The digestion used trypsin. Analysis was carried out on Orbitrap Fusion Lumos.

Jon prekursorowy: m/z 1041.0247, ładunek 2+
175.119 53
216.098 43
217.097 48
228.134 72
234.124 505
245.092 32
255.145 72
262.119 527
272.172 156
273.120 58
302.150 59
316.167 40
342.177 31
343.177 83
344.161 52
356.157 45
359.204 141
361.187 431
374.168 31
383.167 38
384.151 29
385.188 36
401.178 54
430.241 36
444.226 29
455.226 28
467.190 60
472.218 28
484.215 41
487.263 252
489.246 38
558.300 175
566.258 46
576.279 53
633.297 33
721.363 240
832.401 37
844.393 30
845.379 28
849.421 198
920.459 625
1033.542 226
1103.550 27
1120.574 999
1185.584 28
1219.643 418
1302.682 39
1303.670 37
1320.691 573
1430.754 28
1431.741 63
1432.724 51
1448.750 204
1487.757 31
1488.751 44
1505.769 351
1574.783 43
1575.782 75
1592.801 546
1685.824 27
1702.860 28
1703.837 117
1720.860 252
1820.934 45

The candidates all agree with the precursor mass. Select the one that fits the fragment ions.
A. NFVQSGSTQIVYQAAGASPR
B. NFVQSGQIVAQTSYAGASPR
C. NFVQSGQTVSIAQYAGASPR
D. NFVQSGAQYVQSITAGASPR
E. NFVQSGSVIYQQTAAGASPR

Option C: NFVQSGQTVSIAQYAGASPR.

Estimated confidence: 0.99
Matched peaks: 175.119 [y1], 216.098 [internal QS], 228.134 [internal VQ], 234.124 [a2], 245.092 [b2-NH3], 255.145 [y2-NH3], 262.119 [b2], 272.172 [y2], 273.120 [internal QSG], 342.177 [y3-NH3], 343.177 [b3-H2O], 344.161 [b3-NH3], 359.204 [y3], 361.187 [b3], 374.168 [internal SGQT], 401.178 [internal QSGQ], 430.241 [y4], 472.218 [b4-NH3], 487.263 [y5], 489.246 [b4], 558.300 [y6], 576.279 [b5], 633.297 [b6], 721.363 [y7], 832.401 [y8-NH3], 844.393 [b8-H2O], 845.379 [b8-NH3], 849.421 [y8], 920.459 [y9], 1033.542 [y10], 1103.550 [y11-NH3], 1120.574 [y11], 1219.643 [y12], 1302.682 [y13-H2O], 1303.670 [y13-NH3], 1320.691 [y13], 1448.750 [y14], 1487.757 [y15-H2O], 1488.751 [y15-NH3], 1505.769 [y15], 1574.783 [y16-H2O], 1575.782 [y16-NH3], 1592.801 [y16], 1702.860 [y17-H2O], 1703.837 [y17-NH3], 1720.860 [y17]